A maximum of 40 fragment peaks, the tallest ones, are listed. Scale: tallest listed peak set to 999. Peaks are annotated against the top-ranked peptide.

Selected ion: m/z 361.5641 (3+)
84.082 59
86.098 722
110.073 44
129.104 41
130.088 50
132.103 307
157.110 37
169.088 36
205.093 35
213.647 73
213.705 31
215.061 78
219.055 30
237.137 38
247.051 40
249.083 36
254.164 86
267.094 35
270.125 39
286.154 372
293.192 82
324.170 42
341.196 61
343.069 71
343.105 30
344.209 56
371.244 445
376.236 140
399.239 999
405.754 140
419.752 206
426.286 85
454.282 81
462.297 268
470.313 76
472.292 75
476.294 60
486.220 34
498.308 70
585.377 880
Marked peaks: 132.103 y1 +L | 585.377 y5 | 293.192 y5^2+ | 286.154 b2 +RE | 399.239 b3 +L | 498.308 b4 +V | 376.236 b6^2+ +PR | 419.752 b7^2+ +S | 476.294 b8^2+ +I | 470.313 y4-H2O | 371.244 a3 | 254.164 PR internal | 341.196 PRS internal | 454.282 PRSI internal | 86.098 imm(L/I)
Call: RELVPRSIL
Estimated confidence: 0.99
Modified residues: none | Theoretical neutral mass: 1081.6608 Da | Intensity explained: 75% | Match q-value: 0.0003 | Protein: LIM domain-binding protein 2 (LDB2, O43679) | Residues: 166-174 | Organism: Homo sapiens | Neutral mass: 1081.670 Da | Stretches of unproven order: R1-E2, P5-R6

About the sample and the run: The sample was prepared from Homo sapiens. Sample details: strain: HAP1; material: cultured cells; extract: HLA class I immunopeptides (W6/32 immunoprecipitation). Was there a digestion step? No, the peptides were measured without protease treatment. Instrument: Q Exactive HF; fragmentation: HCD.